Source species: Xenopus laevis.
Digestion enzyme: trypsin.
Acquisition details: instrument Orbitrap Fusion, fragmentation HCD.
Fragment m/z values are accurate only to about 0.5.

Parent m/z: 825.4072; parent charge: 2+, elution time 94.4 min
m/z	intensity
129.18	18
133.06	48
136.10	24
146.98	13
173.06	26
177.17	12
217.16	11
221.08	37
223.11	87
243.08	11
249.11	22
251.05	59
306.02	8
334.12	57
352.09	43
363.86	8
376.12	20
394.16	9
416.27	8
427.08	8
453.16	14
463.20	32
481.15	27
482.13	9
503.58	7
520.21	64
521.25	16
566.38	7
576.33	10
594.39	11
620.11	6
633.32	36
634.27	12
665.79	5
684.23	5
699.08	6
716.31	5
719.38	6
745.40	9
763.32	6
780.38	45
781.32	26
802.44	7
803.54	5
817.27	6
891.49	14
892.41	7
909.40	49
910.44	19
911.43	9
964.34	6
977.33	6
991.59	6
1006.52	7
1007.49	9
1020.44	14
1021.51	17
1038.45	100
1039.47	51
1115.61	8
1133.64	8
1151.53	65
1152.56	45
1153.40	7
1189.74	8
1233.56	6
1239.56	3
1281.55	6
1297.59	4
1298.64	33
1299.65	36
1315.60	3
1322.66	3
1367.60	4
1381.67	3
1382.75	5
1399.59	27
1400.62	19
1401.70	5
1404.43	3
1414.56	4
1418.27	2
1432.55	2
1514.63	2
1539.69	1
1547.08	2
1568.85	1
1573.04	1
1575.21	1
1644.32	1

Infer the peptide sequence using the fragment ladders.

Precursor record: m/z 825.4072 | charge 2+ | neutral mass 1648.800 Da.

From the C-terminus, the y series, with water plus one proton (19.018) as its origin:
y1 146.98: +127.96 = K/Q
y3 376.12: +229.14 = tentatively D + N, or K/Q + T, order unknown
y4 463.20: +87.08 = S
y5 520.21: +57.01 = G
y6 633.32: +113.11 = L/I
y7 780.38: +147.06 = F
y8 909.40: +129.02 = E
y9 1038.45: +129.05 = E
y10 1151.53: +113.08 = L/I
y11 1298.64: +147.11 = F
y12 1399.59: +100.95 = T
Intact peptide (MH+) less the final y ion: 250.22 = tentatively C + F, or C + M(+15.99), or H + L/I, or S + Y, order unknown

Reading from the N-terminal end, the b series starts at a proton (1.007):
b2 251.05: +250.04 = tentatively C + F, or C + M(+15.99), or H + L/I, or S + Y, order unknown
b3 352.09: +101.04 = T

Reading, N- to C-terminus: [gap 250.04]TFLEEFLGS[gap 229.14](K/Q) (unresolved stretches are given as masses). L = Leu or Ile.

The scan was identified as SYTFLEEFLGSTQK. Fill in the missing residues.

SY accounts for the 250.04 gap (calc. 250.095).
TQ accounts for the 229.14 gap (calc. 229.106).
Calculated mass 1648.798 Da; observed 1648.800 Da.

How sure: 99%
Assigned peaks: 136.10: immonium Y, 146.98: y1, 223.11: a2, 251.05: b2, 334.12: b3-H2O, 352.09: b3, 376.12: y3, 463.20: y4, 481.15: b4-H2O, 482.13: b4-H2O M+1, 520.21: y5, 521.25: y5 M+1, 576.33: y10++, 633.32: y6, 634.27: y6 M+1, 763.32: y7-NH3, 780.38: y7, 781.32: y7 M+1, 891.49: y8-H2O, 909.40: y8, 910.44: y8 M+1, 1020.44: y9-H2O, 1021.51: y9-NH3, 1038.45: y9, 1039.47: y9 M+1, 1151.53: y10, 1152.56: y10 M+1, 1281.55: y11-NH3, 1298.64: y11, 1381.67: y12-H2O, 1382.75: y12-NH3, 1399.59: y12, 1400.62: y12 M+1